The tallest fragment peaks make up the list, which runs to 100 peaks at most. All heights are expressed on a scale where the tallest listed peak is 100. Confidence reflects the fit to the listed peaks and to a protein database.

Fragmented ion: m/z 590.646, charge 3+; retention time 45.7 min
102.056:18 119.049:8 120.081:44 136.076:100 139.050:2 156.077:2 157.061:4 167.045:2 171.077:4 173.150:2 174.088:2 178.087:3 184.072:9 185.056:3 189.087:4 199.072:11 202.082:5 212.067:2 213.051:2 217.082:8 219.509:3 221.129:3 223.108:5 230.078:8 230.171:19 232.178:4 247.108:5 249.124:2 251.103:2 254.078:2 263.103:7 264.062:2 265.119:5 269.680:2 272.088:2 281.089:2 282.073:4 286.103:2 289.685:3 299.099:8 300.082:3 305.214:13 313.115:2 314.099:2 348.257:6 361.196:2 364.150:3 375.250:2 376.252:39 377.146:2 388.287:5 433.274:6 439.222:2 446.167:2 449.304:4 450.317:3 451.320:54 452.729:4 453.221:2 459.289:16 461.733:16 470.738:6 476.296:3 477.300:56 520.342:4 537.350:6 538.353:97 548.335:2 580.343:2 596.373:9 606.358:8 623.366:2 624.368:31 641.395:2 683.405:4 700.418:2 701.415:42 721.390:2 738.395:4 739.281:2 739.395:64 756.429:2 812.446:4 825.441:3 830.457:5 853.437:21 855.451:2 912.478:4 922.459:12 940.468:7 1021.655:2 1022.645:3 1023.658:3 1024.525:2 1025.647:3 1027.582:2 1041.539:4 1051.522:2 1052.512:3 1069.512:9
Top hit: (tmtpro)-ATFDNSEYSK(tmtpro)
Conf.: 99%
Next best: none in contention
Mods: a TMTpro tag on the N-terminus and a TMTpro tag on K10
Monoisotopic mass: 1768.9129 Da
Share of listed intensity explained: 79%
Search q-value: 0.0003
Measured neutral mass: 1768.916 Da
Order not fixed by the main ion series: none
Peak identities: immonium E = 102.06, immonium F = 120.08, immonium Y = 136.08, int(NS-CO) = 174.09, int(NS-H2O) = 184.07, int(SE-CO) = 189.09, int(SE-H2O) = 199.07, int(NS) = 202.08, int(SE) = 217.08, int(TF-CO) = 221.13, int(YS-CO) = 223.11, int(DN) = 230.08, int(TF) = 249.12, int(YS) = 251.10, int(FD) = 263.10, y2++ = 269.68, intact tag = 305.21, a1+ = 348.26, int(TFD) = 364.15, b1+ = 376.25, int(FDN) = 377.15, a2+ = 449.30, y1+ = 451.32, b2-H2O+ = 459.29, b2+ = 477.30, y2-H2O+ = 520.34, y2+ = 538.35, a3+ = 596.37, b3-H2O+ = 606.36, b3+ = 624.37, y3-H2O+ = 683.41, y3+ = 701.42, b4-H2O+ = 721.39, b4+ = 739.40, y4-H2O+ = 812.45, a5+ = 825.44, y4+ = 830.46, b5+ = 853.44, a6+ = 912.48, b6-H2O+ = 922.46, b6+ = 940.47, b7+ = 1069.51

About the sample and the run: The specimen is from Arabidopsis thaliana. Sample conditions: material: seedlings; medium: MS solid medium. Digested with trypsin. The measurements used Q Exactive HF as the mass spectrometer and HCD for fragmentation.